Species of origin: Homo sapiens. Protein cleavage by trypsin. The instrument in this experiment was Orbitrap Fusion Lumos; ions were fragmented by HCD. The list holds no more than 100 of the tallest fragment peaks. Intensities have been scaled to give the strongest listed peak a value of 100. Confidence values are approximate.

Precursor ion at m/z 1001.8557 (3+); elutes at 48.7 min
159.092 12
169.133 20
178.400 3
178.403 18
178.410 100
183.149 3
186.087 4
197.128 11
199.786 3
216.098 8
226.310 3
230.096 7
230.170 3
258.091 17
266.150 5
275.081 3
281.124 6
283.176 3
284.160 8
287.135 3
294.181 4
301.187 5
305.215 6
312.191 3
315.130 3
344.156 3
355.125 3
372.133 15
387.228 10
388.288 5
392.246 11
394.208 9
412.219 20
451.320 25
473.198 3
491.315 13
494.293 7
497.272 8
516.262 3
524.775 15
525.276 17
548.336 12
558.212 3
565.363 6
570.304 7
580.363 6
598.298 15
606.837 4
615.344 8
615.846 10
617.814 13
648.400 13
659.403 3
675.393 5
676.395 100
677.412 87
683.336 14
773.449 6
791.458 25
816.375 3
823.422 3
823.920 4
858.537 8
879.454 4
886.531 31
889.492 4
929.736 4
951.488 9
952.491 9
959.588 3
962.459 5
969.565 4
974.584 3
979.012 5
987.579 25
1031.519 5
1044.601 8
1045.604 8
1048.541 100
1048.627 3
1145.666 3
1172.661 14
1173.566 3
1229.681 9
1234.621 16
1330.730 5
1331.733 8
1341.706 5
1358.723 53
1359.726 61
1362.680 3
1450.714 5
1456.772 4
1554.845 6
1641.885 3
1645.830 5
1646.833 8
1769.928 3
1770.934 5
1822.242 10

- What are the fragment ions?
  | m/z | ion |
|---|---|
| 451.320 | y1 +K[TMTpro] |
| 580.363 | y2 +E |
| 677.412 | y3 +P |
| 791.458 | y4 +N |
| 951.488 | y5 +C[Carbamidomethyl] |
| 1048.541 | y6 +P |
| 524.775 | y6++ |
| 1234.621 | y7 +W |
| 617.814 | y7++ |
| 1362.680 | y8 +Q |
| 1645.830 | y11 +PVS |
| 823.422 | y11++ |
| 392.246 | b1 +[TMTpro]-S |
| 491.315 | b2 +V |
| 548.336 | b3 +G |
| 676.395 | b4 +Q |
| 773.449 | b5 +P |
| 886.531 | b6 +L |
| 987.579 | b7 +T |
| 1044.601 | b8 +G |
| 1172.661 | b9 +Q |
| 1229.681 | b10 +G |
| 1358.723 | b11 +E |
| 1554.845 | b13 +PV |
| 1641.885 | b14 +S |
| 1769.928 | b15 +Q |
| 659.403 | y3-H2O |
| 387.228 | y4-H2O++ |
| 1031.519 | y6-NH3 |
| 516.262 | y6-NH3++ |
| 969.565 | b7-H2O |
| 1341.706 | b11-NH3 |
| 648.400 | a4 |
| 858.537 | a6 |
| 959.588 | a7 |
| 1330.730 | a11 |
| 169.133 | PV-CO internal |
| 186.087 | GQ internal |
| 197.128 | PV internal |
| 216.098 | SQ internal |
| 230.096 | PC[Carbamidomethyl]-CO internal |
| 258.091 | PC[Carbamidomethyl] internal |
| 266.150 | PVS-H2O internal |
| 275.081 | C[Carbamidomethyl]N internal |
| 284.160 | PVS internal |
| 287.135 | TGQ internal |
| 294.181 | PLT-H2O internal |
| 312.191 | PLT internal |
| 315.130 | QGE internal |
| 344.156 | TGQG internal |
| 372.133 | PC[Carbamidomethyl]N internal |
| 412.219 | PVSQ internal |
| 497.272 | PLTGQ internal |
| 558.212 | WPC[Carbamidomethyl]N internal |
| 598.298 | PVSQW internal |
| 159.092 | Imm-W |
| 305.215 | tag ion |
| 525.276 | y6++ M+1 |
| 823.920 | y11++ M+1 |
| 952.491 | y5 M+1 |
| 1045.604 | b8 M+1 |
| 1359.726 | b11 M+1 |
| 1646.833 | y11 M+1 |
| 1770.934 | b15 M+1 |

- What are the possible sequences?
  [TMTpro]-SVGQPLTGQGEPVSQWPC[Carbamidomethyl]NPEK[TMTpro]
Certainty: 0.99
Other possibilities: nothing close

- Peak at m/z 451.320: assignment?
  The ion y1 accounts for m/z 451.320: the last residue (K), charge 1+.

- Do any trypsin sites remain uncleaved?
  No missed cleavages.